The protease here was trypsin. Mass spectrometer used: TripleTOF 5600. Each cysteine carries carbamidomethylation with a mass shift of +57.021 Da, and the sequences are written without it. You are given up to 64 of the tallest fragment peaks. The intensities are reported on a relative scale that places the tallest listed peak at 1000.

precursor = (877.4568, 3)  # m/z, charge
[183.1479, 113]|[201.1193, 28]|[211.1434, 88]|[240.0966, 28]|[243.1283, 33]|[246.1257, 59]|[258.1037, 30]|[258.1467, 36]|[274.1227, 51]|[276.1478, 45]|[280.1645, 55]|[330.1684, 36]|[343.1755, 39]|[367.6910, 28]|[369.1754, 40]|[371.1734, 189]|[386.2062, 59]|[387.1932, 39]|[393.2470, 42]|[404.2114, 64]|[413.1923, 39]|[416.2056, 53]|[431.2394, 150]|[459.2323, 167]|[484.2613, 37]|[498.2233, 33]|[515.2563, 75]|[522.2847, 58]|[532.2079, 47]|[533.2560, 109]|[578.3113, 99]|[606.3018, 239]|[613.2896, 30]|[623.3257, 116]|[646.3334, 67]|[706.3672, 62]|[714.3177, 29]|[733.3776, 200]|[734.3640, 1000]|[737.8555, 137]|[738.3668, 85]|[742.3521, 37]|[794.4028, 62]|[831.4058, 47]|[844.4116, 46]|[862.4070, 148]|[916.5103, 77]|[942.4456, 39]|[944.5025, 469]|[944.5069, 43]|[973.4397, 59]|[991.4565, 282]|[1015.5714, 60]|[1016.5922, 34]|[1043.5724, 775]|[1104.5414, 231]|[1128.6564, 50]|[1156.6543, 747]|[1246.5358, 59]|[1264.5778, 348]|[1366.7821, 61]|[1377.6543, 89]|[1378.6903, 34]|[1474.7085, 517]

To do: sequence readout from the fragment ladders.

Since the precursor at m/z 877.4568 has charge 3+, its neutral mass is 2629.349 Da.

y series, read from the C-terminus, starting from water plus a proton (19.018):
y? 404.2114: +385.1936 = a gap, left open
y? 533.2560: +129.0446 = E
y? 646.3334: +113.0774 = L/I
y? 733.3776: +87.0442 = S
y? 862.4070: +129.0294 = E
y? 991.4565: +129.0495 = E
y? 1104.5414: +113.0849 = L/I
y? 1264.5778: +160.0364 = C(+57.02)
y? 1377.6543: +113.0765 = L/I
y? 1474.7085: +97.0542 = P
Beyond the last y ion, up to the whole peptide (MH+): 1155.65 = a gap, left open

b series read N-terminus first; origin at a proton (1.007):
b? 459.2323: +458.2250 = a gap, left open
b? 606.3018: +147.0695 = F
b? 734.3640: +128.0622 = Q
b? 831.4058: +97.0418 = P
b? 944.5025: +113.0967 = L/I
b? 1043.5724: +99.0699 = V
b? 1156.6543: +113.0819 = L/I
b? 1366.7821: +210.1278 = a gap (could be L/I + P, in either order)

The steps fix <gap 458.2250>FQPLVLPLCLEESLE<gap 385.1936>, where a mass stands for residues that they leave open. Any L could be I.

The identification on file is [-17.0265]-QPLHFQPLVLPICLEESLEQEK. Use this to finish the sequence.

Gap 458.2250 -> [-17.0265]-QPLH (458.228)
Gap 385.1936 -> QEK (385.196)
The peptide's calculated mass is 2629.346 Da.

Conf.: firm
Fragment matches: 183.15 is int PL-CO, 211.14 is int PL, 246.13 is int IC-CO, 258.15 is y2-H2O, 274.12 is int IC, 330.17 is int ESL, 367.69 is b6++, 371.17 is int PIC, 386.21 is y3-H2O, 387.19 is y3-NH3, 404.21 is y3, 413.19 is int HFQ, 416.21 is b7++, 431.24 is a4, 459.23 is b4, 484.26 is int LPIC, 515.26 is y4-H2O, 522.28 is b9++, 532.21 is int CLEE, 533.26 is y4, 578.31 is a5, 606.30 is b5, 623.33 is int PLHFQ, 646.33 is y5, 706.37 is a6, 733.38 is y6, 734.36 is b6, 737.86 is y12++, 794.40 is y13++, 831.41 is b7, 844.41 is y7-H2O, 862.41 is y7, 944.50 is b8, 973.44 is y8-H2O, 991.46 is y8, 1015.57 is a9, 1043.57 is b9, 1104.54 is y9, 1128.66 is a10, 1156.65 is b10, 1264.58 is y10, 1366.78 is b12, 1377.65 is y11, 1474.71 is y12